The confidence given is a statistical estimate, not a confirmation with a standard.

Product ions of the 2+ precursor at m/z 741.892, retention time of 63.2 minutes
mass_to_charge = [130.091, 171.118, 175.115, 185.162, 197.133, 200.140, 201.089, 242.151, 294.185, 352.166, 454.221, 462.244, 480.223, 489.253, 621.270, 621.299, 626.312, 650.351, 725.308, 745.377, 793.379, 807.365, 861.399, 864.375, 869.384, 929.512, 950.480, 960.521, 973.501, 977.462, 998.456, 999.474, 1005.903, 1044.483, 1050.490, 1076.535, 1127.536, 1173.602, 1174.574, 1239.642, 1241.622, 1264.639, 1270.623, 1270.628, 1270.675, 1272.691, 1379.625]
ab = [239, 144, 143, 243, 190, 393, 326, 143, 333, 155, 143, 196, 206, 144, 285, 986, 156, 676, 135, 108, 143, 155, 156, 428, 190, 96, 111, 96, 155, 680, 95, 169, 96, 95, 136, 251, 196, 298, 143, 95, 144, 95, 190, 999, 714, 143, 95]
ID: VIPPVLGADPFSDR, probability 0.99
Theoretical neutral mass: 1481.7878 Da
Intensity explained: 38%
Bonds covered: 7 of 13
Precursor neutral mass: 1481.769 Da
Residues the ladder does not order: V1-I2, A8-D9, P10-R14
Labelled peaks:
185.162 a2
242.151 int LGA
480.223 y9-H2O++
621.299 y5
807.365 y7
864.375 y8
977.462 y9
1076.535 y10
1173.602 y11
1270.628 y12

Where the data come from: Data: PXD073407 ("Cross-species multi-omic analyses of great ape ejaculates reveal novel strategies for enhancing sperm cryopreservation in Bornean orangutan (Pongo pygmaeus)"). Organisms in this study: Pan troglodytes and Pongo pygmaeus. Conditions of this sample: material: sperm cells. Peptides were generated by digestion with trypsin. Instrument of acquisition: Orbitrap Fusion.